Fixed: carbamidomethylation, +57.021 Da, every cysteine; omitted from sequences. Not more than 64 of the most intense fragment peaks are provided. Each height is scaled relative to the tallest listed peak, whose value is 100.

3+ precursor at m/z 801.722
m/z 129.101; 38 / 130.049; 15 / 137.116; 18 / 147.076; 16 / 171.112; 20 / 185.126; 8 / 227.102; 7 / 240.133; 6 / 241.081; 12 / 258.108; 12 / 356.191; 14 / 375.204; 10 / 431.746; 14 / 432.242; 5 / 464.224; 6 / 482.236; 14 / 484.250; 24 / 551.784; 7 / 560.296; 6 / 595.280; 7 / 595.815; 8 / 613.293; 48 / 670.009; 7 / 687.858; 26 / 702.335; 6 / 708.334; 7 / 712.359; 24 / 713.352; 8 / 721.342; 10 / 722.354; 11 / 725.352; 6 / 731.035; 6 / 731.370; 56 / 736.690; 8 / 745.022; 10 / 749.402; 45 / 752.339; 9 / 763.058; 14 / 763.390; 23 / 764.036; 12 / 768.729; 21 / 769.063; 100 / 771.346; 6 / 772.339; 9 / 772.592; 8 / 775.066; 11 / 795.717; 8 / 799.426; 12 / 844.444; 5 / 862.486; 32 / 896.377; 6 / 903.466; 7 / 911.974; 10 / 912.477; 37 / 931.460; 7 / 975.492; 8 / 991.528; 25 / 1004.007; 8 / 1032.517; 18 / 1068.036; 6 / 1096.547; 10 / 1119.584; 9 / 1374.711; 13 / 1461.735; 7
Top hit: LGAGGGS[Phospho]PEK[Label:13C(6)15N(2)]SPSAQELK[Label:13C(6)15N(2)]EQGNR[Label:13C(6)15N(4)] (very high, 99%)
Share of listed intensity explained: 70%
Peaks accounted for:
m/z 129.101; 38 ? / 130.049; 15 ? / 137.116; 18 ? / 147.076; 16 ? / 171.112; 20 b2 / 185.126; 8 y1 / 227.102; 7 PE internal / 240.133; 6 ? / 241.081; 12 ? / 258.108; 12 QE internal / 356.191; 14 b5 / 375.204; 10 y6 2+ / 431.746; 14 y7 2+ / 432.242; 5 y7 2+ iso1 / 464.224; 6 ? / 482.236; 14 b7-H3PO4 / 484.250; 24 y4 / 551.784; 7 y9-NH3 2+ / 560.296; 6 y9 2+ / 595.280; 7 y5-H2O / 595.815; 8 y10 2+ / 613.293; 48 y5 / 670.009; 7 ? / 687.858; 26 y12 2+ / 702.335; 6 ? / 708.334; 7 b9-H3PO4 / 712.359; 24 ? / 713.352; 8 ? / 721.342; 10 y20 3+ / 722.354; 11 b16-H3PO4 2+ / 725.352; 6 ? / 731.035; 6 ? / 731.370; 56 y13 2+ / 736.690; 8 ? / 745.022; 10 y21 3+ / 749.402; 45 y6 / 752.339; 9 ? / 763.058; 14 ? / 763.390; 23 ? / 764.036; 12 y22 3+ / 768.729; 21 ? / 769.063; 100 precursor-H3PO4 3+ / 771.346; 6 b16 2+ / 772.339; 9 ? / 772.592; 8 ? / 775.066; 11 ? / 795.717; 8 precursor-H2O 3+ / 799.426; 12 y14 2+ / 844.444; 5 b10-H3PO4 / 862.486; 32 y7 / 896.377; 6 ? / 903.466; 7 y16-H2O 2+ / 911.974; 10 ? / 912.477; 37 y16 2+ / 931.460; 7 ? / 975.492; 8 b20-H3PO4 2+ / 991.528; 25 y8 / 1004.007; 8 b21-H3PO4 2+ / 1032.517; 18 y20-H3PO4 2+ / 1068.036; 6 y21-H3PO4 2+ / 1096.547; 10 y22-H3PO4 2+ / 1119.584; 9 y9 / 1374.711; 13 y12 / 1461.735; 7 y13

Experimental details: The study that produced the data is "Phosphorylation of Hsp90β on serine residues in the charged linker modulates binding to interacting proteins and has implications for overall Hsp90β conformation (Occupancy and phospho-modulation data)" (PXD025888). Sample from Homo sapiens. Data acquired on Orbitrap Fusion.